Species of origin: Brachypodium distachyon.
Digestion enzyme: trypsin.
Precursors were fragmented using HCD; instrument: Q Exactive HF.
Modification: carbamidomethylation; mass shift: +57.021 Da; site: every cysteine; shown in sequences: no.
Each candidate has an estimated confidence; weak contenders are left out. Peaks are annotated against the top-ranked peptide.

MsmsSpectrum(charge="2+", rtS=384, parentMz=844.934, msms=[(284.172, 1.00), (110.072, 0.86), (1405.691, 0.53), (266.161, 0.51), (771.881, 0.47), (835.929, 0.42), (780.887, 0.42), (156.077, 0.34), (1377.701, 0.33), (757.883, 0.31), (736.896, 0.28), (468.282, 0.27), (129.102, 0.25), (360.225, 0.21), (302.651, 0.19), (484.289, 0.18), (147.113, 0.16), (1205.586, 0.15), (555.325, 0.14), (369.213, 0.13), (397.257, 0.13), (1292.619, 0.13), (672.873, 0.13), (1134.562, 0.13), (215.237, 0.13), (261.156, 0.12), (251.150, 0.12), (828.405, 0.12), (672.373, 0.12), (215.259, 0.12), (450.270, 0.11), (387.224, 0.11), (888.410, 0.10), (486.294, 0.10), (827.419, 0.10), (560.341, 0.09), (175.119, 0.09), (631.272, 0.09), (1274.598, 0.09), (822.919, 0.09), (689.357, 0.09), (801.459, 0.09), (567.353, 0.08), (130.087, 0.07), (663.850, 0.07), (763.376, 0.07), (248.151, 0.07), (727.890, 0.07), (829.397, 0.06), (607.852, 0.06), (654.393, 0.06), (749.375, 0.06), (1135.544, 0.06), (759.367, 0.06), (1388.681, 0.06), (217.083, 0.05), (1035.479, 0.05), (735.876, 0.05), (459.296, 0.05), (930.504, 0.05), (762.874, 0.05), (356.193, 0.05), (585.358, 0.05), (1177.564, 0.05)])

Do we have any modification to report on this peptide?
No, there is none to report.

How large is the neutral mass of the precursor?
1687.853 Da; that is (m/z − 1.00728) times 2.

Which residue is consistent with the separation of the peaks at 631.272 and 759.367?
The match is lysine (K): gap 128.095, residue mass 128.095.

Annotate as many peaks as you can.
y2 = 284.172, Imm-H = 110.072, b12 = 1405.691, y2-H2O = 266.161, b13++ = 771.881, precursor-H2O++ = 835.929, a12 = 1377.701, y12++ = 736.896, y1-H2O = 129.102, y4 = 484.289, y1 = 147.113, b10 = 1205.586, y5 = 555.325, y3 = 397.257, b11 = 1292.619, y11++ iso1 = 672.873, b9 = 1134.562, LH internal = 251.150, y11++ = 672.373, b7 = 888.410, b5 = 631.272, b11-H2O = 1274.598, y7 = 801.459, y1-NH3 = 130.087, y11-NH3++ = 663.850, b13-NH3++ = 763.376, y12-H2O++ = 727.890, y10++ = 607.852, y6 = 654.393, b6 = 759.367, b12-NH3 = 1388.681, b2 = 217.083, b8 = 1035.479, y8 = 930.504, b13-H2O++ = 762.874

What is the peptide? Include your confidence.
TDEERKEFVASLHK (prob. 0.99)

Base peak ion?
The peak at m/z 284.172 comes from y2, that is, the last 2 residues (HK), charge 1+.

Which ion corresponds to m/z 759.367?
It is b6 at m/z 759.367: the first 6 residues (TDEERK), charge 1+.